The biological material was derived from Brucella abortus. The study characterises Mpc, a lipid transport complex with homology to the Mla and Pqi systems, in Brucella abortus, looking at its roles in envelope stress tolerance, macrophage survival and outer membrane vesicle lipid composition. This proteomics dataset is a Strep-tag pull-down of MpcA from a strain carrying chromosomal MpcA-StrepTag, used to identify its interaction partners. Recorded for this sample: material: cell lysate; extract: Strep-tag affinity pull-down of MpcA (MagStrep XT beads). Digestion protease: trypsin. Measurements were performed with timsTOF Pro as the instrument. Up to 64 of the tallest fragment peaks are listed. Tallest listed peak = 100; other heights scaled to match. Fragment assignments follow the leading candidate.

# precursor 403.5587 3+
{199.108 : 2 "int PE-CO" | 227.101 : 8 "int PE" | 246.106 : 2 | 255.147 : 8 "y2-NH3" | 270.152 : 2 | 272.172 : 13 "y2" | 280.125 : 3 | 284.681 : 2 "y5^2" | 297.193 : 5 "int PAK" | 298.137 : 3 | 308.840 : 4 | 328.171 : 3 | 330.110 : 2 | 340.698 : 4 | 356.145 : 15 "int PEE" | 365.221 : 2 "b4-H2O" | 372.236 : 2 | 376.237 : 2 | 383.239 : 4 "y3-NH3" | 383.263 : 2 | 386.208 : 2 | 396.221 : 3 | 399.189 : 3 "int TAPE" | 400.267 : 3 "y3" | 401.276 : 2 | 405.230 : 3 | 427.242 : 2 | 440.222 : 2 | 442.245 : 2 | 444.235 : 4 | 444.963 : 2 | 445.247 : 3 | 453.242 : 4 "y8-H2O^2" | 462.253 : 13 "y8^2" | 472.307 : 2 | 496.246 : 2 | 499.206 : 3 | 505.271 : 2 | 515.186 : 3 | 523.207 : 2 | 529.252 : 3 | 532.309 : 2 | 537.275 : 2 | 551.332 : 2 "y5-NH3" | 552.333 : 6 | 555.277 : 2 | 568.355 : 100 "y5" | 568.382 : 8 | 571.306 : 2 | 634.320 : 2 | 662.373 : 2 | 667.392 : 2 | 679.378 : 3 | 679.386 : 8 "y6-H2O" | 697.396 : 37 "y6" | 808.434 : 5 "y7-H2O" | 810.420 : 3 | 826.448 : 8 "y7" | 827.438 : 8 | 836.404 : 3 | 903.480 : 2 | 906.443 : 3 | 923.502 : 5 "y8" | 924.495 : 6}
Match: ITAPEEPAKPR, probability 99%
Chemical formula: C53H89N15O17
Calculated mass: 1207.6561 Da
Mass error: -1.5 ppm
Intensity explained: 66%
Bond coverage: 6 of 10
Taxon: Brucella abortus
Cleavage: one end was not made by the enzyme